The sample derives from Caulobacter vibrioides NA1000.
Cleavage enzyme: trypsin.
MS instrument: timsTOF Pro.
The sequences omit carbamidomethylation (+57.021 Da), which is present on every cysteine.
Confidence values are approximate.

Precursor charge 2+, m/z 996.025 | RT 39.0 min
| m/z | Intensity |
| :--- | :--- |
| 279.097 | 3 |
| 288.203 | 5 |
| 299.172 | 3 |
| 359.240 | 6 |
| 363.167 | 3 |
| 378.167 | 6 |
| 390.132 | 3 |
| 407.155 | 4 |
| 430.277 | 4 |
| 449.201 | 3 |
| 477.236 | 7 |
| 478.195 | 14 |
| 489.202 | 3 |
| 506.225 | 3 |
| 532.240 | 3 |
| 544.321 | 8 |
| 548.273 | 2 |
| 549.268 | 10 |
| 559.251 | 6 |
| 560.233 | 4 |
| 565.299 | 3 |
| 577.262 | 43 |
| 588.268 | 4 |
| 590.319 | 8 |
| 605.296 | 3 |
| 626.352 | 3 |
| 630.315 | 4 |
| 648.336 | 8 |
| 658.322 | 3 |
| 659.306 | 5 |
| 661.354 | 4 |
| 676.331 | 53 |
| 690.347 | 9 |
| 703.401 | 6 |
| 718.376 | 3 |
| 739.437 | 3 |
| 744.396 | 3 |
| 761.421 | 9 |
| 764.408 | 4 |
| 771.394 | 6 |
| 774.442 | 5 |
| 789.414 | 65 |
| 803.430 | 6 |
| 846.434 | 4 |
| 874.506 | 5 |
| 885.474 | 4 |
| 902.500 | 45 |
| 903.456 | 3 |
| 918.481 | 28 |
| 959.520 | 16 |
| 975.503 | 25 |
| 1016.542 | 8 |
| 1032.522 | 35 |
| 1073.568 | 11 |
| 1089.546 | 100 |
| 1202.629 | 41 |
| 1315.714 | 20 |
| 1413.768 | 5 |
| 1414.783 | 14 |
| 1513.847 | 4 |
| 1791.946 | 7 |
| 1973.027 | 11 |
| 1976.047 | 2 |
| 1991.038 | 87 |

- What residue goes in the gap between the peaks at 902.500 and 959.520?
  A residue mass of 57.021, that of glycine (G), matches the observed gap of 57.020.

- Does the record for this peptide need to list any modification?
  None.

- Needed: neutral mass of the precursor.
  That works out to 1990.035 Da: (m/z − 1.00728) × 2.

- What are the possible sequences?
  1. AQYDVVIIGGGPGGYNAAIR - 99%

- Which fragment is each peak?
  279.10 YD internal | 288.20 y2 | 359.24 y3 | 363.17 b3 | 378.17 YDV internal | 407.16 QYD internal | 430.28 y4 | 477.24 YDVV internal | 478.20 b4 | 506.23 QYDV internal | 544.32 y5 | 549.27 a5 | 559.25 b5-H2O | 560.23 b5-NH3 | 577.26 b5 | 648.34 a6 | 658.32 b6-H2O | 659.31 b6-NH3 | 676.33 b6 | 761.42 a7 | 764.41 y7 | 789.41 b7 | 874.51 a8 | 885.47 b8-NH3 | 902.50 b8 | 918.48 y9 | 959.52 b9 | 975.50 y10 | 1016.54 b10 | 1032.52 y11 | 1073.57 b11 | 1089.55 y12 | 1202.63 y13 | 1315.71 y14 | 1414.78 y15 | 1513.85 y16 | 1791.95 y18 | 1991.04 p

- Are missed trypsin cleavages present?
  No, none.

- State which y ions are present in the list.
  y2, y3, y4, y5, y7, y9, y10, y11, y12, y13, y14, y15, y16 and y18.

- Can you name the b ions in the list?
  b3, b4, b5, b6, b7, b8, b9, b10 and b11.

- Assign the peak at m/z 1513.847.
  mz=1513.847; ion=y16; description=the last 16 residues (VVIIGGGPGGYNAAIR), charge 1+